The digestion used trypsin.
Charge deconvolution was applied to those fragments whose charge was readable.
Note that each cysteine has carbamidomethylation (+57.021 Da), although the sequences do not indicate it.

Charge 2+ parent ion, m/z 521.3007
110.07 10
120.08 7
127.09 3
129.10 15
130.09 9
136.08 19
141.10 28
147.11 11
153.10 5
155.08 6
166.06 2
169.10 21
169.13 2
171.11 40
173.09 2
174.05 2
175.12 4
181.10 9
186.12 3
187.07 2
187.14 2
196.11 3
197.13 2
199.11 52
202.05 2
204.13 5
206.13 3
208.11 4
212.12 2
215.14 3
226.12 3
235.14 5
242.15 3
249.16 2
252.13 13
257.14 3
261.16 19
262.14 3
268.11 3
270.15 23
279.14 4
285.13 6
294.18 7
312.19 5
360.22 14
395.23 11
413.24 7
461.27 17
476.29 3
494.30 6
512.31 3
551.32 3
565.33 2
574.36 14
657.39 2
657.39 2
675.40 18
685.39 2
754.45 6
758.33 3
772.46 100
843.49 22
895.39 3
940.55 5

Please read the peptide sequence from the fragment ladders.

Converting the precursor at m/z 521.3007 (2+) to neutral mass gives 1040.587 Da.

y series read C-terminus first; origin at water plus a proton (19.018):
y1 147.11: +128.09 = K
y2 204.13: +57.02 = G
y3 261.16: +57.03 = G
y4 360.22: +99.06 = V
y5 461.27: +101.05 = T
y6 574.36: +113.09 = L/I
y7 675.40: +101.04 = T
y8 772.46: +97.06 = P
y9 843.49: +71.03 = A
y10 940.55: +97.06 = P
End of the y ladder to MH+: 101.04 = T

b ladder as read from the N-terminus, with a proton (1.007) as the base:
b2 199.11: +198.10 = a gap that fits P + T (order open)
b3 270.15: +71.04 = A

Match = TPAPTLTVGGK, mass (calc.) = 1040.587 Da. Caveat: nothing in these steps tells L from I.

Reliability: 99%
Peak assignments: 147.11 is y1 | 204.13 is y2 | 261.16 is y3 | 360.22 is y4 | 461.27 is y5 | 574.36 is y6 | 675.40 is y7 | 772.46 is y8 | 843.49 is y9 | 940.55 is y10 | 199.11 is b2 | 270.15 is b3 | 129.10 is y1-H2O | 130.09 is y1-NH3 | 186.12 is y2-H2O | 657.39 is y7-H2O | 754.45 is y8-H2O | 181.10 is b2-H2O | 252.13 is b3-H2O | 171.11 is a2 | 242.15 is a3 | 141.10 is int. PA-CO | 169.10 is int. PA | 187.14 is int. TL-CO | 197.13 is int. TL-H2O | 215.14 is int. TL | 294.18 is int. PTL-H2O | 312.19 is int. PTL | 413.24 is int. PTLT | 512.31 is int. PTLTV